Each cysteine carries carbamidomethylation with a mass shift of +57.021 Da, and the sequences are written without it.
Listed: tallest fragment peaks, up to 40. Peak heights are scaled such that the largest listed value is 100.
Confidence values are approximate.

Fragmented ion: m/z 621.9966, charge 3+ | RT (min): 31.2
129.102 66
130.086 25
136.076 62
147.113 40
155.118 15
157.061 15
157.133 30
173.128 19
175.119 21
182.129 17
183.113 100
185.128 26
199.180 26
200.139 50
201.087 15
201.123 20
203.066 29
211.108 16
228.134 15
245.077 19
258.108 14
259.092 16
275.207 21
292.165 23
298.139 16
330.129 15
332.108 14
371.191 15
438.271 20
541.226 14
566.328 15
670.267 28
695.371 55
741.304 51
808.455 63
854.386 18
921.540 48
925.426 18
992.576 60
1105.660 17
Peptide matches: {"QVSDEEALALIEQYKK": "firm"}
Formula: C82H134N20O29
Precursor mass error: +2.9 ppm
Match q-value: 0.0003
Precursor neutral mass: 1862.968 Da
Peak annotations: 129.102 is y1-H2O, 130.086 is y1-NH3, 136.076 is imm Y, 147.113 is y1, 157.133 is internal AL-CO, 185.128 is internal AL, 200.139 is a2, 201.087 is internal EA, 203.066 is internal SD, 211.108 is b2-NH3, 228.134 is b2, 245.077 is internal DE, 258.108 is internal EQ, 259.092 is internal EE, 275.207 is y2, 292.165 is internal YK, 298.139 is b3-NH3, 330.129 is internal EEA, 332.108 is internal SDE, 371.191 is internal IEQ, 438.271 is y3, 541.226 is b5-H2O, 566.328 is y4, 670.267 is b6-H2O, 695.371 is y5, 741.304 is b7-H2O, 808.455 is y6, 854.386 is b8-H2O, 921.540 is y7, 925.426 is b9-H2O, 992.576 is y8, 1105.660 is y9

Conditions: For digestion, trypsin was used. The instrument in this experiment was Q Exactive; ions were fragmented by HCD.